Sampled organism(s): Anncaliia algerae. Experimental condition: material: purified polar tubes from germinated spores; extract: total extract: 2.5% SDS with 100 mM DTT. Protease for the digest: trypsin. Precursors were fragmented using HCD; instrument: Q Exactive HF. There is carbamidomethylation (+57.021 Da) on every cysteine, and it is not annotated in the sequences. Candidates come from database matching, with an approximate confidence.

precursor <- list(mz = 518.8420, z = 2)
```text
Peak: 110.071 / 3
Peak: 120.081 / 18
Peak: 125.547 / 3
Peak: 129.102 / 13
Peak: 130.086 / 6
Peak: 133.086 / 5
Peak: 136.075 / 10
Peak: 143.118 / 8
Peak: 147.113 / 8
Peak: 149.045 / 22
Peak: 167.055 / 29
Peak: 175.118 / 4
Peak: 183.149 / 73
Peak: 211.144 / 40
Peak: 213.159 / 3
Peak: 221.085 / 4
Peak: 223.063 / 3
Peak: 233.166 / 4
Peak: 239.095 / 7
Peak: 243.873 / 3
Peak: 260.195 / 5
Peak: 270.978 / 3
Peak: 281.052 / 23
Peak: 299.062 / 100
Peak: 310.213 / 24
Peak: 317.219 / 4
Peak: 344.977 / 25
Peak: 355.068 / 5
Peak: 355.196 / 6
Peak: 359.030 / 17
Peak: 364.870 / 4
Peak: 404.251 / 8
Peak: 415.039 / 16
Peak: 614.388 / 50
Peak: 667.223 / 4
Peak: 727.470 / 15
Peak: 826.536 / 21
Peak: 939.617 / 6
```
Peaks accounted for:
mz,ion
147.113,y1 +K
260.195,y2 +L
317.219,y3 +G
404.251,y4 +S
614.388,y6 +PI
727.470,y7 +I
826.536,y8 +V
939.617,y9 +I
211.144,b2 +PI
310.213,b3 +V
129.102,y1-H2O
130.086,y1-NH3
183.149,a2
213.159,int(IV)
355.196,int(PISG)
Candidates, best first:
1. PIVIPISGLK [99%]
Formula: C50H89N11O12 | Share of listed intensity explained: 47% | Precursor neutral mass: 1035.669 Da | Cleavage: one end was not made by the enzyme | Residues whose order the peaks leave open: P5-I6